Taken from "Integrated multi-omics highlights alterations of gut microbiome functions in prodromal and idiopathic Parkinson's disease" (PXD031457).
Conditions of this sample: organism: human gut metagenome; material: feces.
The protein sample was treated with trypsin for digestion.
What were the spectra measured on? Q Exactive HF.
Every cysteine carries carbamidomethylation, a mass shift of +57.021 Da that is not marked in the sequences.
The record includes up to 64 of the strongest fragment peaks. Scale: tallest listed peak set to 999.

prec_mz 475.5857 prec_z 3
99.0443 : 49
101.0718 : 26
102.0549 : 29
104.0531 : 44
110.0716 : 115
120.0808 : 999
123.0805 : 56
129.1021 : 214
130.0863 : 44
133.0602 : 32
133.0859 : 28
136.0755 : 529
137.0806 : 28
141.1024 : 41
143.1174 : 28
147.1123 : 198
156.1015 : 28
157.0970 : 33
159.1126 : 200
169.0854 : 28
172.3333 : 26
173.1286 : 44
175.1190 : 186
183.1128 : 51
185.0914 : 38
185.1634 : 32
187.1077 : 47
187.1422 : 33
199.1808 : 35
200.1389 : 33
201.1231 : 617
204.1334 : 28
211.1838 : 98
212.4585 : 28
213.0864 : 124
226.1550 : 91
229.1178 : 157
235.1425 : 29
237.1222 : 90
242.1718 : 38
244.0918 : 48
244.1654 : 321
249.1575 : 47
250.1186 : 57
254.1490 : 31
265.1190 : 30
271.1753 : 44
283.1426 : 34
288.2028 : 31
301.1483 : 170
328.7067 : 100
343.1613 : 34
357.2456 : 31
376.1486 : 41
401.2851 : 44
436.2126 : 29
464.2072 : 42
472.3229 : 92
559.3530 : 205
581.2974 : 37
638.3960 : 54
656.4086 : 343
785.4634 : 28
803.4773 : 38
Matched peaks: y1 (175.1190), y2 (288.2028), y3 (401.2851), y4 (472.3229), y5 (559.3530), y6 (656.4086), y6++ (328.7067), y7 (803.4773), b2 (229.1178), y2-NH3 (271.1753), y6-H2O (638.3960), y7-H2O (785.4634), a2 (201.1231), internal PS-CO (157.0970), internal PS (185.0914), internal TY-CO (237.1222), internal TY (265.1190), E immonium (102.0549), F immonium (120.0808), Y immonium (136.0755), Y immonium M+1 (137.0806)
What it could be: {"DIETYFPSAILR": 0.99}
PTMs: none | Theoretical neutral mass: 1423.7347 Da | Precursor error: +0.4 ppm | Bond coverage: 8 of 11 | Precursor neutral mass: 1423.735 Da